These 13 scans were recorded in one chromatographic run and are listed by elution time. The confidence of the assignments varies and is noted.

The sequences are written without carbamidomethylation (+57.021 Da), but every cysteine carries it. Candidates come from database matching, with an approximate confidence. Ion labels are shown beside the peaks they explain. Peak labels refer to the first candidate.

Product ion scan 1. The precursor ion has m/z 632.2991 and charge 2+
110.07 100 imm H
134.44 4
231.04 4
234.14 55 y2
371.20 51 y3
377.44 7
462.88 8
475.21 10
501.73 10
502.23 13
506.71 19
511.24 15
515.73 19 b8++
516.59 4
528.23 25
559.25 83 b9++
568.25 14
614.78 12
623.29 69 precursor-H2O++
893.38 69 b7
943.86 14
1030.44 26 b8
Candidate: YQRDCAVHSK
Est. probability: 50%
Lower-ranked matches: anything else - 50%

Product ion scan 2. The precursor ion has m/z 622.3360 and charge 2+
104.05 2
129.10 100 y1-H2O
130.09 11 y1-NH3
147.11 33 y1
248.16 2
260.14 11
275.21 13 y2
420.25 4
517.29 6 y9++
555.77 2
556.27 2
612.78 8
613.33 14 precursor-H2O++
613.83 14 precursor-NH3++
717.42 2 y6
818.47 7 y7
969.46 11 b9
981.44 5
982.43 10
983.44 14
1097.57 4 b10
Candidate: [Gln->pyro-Glu]-QVSQTNKAEKK
Est. probability: 90%
Share of listed intensity explained: 78%
Stretches of unproven order: Q1-V2, S3-Q4, N6-E9

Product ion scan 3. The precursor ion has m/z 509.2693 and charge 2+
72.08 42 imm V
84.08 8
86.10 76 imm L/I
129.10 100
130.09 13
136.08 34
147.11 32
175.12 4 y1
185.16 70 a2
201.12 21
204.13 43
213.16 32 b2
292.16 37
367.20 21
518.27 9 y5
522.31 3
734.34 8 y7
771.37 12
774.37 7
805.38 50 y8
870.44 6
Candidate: VIATDAGSQR
Est. probability: 80%
Lower-ranked matches: anything else - 20%

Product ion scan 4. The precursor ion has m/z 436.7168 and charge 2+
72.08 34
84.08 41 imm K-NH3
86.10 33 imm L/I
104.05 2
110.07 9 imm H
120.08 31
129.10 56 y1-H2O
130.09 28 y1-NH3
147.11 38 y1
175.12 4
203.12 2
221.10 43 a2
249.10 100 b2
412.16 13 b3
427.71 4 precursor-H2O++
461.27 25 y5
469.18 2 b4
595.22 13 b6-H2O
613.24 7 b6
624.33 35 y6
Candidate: [Gln->pyro-Glu]-QHYGGSLK
Est. probability: 95%
Share of listed intensity explained: 86%
Stretches of unproven order: Q1-H2, G5-S6

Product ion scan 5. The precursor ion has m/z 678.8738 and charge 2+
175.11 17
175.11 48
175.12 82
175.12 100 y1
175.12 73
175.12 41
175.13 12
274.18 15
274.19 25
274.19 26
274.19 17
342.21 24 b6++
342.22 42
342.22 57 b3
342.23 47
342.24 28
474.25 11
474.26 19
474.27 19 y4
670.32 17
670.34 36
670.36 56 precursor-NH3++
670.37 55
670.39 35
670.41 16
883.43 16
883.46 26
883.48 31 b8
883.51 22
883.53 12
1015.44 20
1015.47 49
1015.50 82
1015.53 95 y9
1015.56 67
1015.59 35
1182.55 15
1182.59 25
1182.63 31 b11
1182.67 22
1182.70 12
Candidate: GKRPLMAEVAER
Est. probability: 60%
Lower-ranked matches: anything else - 40%

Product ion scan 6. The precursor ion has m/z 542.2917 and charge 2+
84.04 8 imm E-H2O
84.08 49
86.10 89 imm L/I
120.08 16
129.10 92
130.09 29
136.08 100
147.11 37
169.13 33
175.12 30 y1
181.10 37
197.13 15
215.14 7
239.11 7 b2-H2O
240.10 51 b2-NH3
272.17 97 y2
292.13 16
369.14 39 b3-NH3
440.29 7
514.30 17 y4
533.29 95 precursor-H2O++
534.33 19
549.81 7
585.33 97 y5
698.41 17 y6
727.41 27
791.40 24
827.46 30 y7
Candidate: QQEIALEPR
Est. probability: 70%
Lower-ranked matches: QQELALEPR - 25%
Leucine and isoleucine cannot be told apart here.

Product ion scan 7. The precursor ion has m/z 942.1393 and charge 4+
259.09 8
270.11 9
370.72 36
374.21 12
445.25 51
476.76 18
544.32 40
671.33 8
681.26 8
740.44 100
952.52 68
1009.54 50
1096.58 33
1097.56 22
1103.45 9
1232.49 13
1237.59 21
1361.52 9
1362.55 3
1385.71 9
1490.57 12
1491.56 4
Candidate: none found

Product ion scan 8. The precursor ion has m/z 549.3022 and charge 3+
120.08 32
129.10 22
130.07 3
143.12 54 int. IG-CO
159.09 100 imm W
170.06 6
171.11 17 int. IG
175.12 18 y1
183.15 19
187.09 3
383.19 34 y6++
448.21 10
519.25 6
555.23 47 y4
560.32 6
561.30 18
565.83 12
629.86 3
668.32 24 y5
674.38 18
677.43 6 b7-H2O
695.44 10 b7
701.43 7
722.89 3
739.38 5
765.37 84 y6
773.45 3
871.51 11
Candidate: IKAAPITWPIGCYR
Est. probability: 90%
Share of listed intensity explained: 68%
Stretches of unproven order: I1-T7, G11-Y13

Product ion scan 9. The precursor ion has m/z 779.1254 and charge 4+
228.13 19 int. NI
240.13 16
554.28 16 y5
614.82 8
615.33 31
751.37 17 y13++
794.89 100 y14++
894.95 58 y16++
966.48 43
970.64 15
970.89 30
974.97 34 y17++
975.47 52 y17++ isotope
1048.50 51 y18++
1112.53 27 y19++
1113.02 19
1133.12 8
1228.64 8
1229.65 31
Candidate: GNITYVNQQFCSISGYSREELLGANHR
Est. probability: 90%
Share of listed intensity explained: 64%
Stretches of unproven order: G1-Q8, S12-I13, G15-L22, G23-R27

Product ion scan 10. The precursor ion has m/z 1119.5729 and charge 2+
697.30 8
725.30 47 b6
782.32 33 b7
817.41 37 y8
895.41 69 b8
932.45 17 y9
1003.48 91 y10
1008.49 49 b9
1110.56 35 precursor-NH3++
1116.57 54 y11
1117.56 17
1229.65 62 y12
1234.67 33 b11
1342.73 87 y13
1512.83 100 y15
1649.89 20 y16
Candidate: ALCDQHGILLIADEVQTGAGR isolated at M+1
Est. probability: 90%
Share of listed intensity explained: 97%
Stretches of unproven order: A1-Q5, E14-R21

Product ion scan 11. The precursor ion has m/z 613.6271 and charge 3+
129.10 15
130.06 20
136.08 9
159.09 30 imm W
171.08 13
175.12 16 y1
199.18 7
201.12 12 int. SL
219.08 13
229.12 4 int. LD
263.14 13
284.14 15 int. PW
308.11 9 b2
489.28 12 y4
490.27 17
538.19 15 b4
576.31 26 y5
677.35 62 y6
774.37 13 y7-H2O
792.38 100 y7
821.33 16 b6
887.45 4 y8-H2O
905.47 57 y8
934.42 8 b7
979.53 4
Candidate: FCETPWLLDTSNSLR
Est. probability: 95%
Lower-ranked matches: FCETPWLLDSTNSLR - 5%
More than one peptide fits the precursor and some of the fragments.
Share of listed intensity explained: 78%
Stretches of unproven order: F1-C2, E3-T4, P5-W6, N12-L14

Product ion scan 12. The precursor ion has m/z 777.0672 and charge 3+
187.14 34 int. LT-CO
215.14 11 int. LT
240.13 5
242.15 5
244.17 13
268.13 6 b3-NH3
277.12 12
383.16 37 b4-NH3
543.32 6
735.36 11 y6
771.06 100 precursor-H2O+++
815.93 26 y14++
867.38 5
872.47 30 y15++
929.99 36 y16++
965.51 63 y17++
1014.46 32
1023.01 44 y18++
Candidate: QGVDADINGLRQVLDNLTMEK
Est. probability: 90%
Share of listed intensity explained: 83%
Stretches of unproven order: Q1-V3, N8-D15, N16-K21

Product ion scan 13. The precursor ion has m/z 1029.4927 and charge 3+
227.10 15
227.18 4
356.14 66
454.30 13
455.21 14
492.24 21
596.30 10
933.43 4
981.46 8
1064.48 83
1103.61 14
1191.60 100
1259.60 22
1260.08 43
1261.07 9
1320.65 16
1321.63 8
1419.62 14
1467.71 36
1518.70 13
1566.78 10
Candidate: none found

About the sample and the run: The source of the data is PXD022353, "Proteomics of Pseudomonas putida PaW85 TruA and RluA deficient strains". The sample originates from Pseudomonas putida KT2440. Recorded for this sample: strain: PaW85 (KT2440 isogenic); material: whole cells; genotype: truA deletion; medium: M9 glucose + casamino acids; time: mid-log phase. Proteins were subjected to digestion with trypsin. The mass spectrometer used for acquisition was LTQ Orbitrap XL.